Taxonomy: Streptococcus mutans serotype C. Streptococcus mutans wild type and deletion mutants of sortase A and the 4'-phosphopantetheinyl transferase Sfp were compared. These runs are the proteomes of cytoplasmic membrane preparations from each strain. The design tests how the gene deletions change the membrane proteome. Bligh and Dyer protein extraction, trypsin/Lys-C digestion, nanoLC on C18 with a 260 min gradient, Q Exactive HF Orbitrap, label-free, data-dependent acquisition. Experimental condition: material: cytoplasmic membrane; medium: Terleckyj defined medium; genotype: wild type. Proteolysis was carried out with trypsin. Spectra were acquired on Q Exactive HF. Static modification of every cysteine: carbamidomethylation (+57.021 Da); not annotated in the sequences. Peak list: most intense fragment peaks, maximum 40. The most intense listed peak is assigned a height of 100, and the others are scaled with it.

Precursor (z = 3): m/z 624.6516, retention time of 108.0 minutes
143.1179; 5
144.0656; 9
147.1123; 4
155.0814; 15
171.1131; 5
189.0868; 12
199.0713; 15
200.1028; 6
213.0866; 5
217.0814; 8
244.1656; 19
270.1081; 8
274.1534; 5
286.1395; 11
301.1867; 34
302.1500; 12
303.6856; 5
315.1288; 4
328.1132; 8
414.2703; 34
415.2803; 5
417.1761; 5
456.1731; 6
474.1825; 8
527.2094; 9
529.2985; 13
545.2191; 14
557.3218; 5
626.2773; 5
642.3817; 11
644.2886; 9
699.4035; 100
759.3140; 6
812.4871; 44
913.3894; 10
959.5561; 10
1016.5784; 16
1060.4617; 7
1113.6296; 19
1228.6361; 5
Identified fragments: {"699.4035": "y7", "812.4871": "y8", "301.1867": "y3", "414.2703": "y4", "1113.6296": "y11", "244.1656": "y2", "1016.5784": "y10", "155.0814": "PG internal", "199.0713": "b2-H2O", "545.2191": "b6", "529.2985": "y5", "189.0868": "a2", "302.1500": "PGF internal", "642.3817": "y6", "286.1395": "AVD internal", "959.5561": "y9", "913.3894": "b10", "527.2094": "b6-H2O", "644.2886": "b7", "474.1825": "b5", "217.0814": "b2", "328.1132": "b3-H2O", "270.1081": "DPG internal", "1060.4617": "b11", "456.1731": "b5-H2O", "759.3140": "b8", "200.1028": "GAA internal", "171.1131": "AV internal", "213.0866": "DP internal", "143.1179": "AV-CO internal", "557.3218": "y11 2+", "417.1761": "DPGF internal", "626.2773": "b7-H2O", "147.1123": "y1"}
Leading candidate: DTEGAAVDPGFLGLDIGPK [99%]
Modifications: none
Molecular formula: C83H130N20O29
Monoisotopic mass: 1870.9313 Da
Intensity explained: 94%
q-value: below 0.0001
Protein: Phosphoglycerate kinase (pgk, Q8DVV2)
Position in protein: 284-302
Taxon: Streptococcus mutans
Precursor neutral mass: 1870.933 Da
Residues whose order the peaks leave open: D1-T2, E3-A5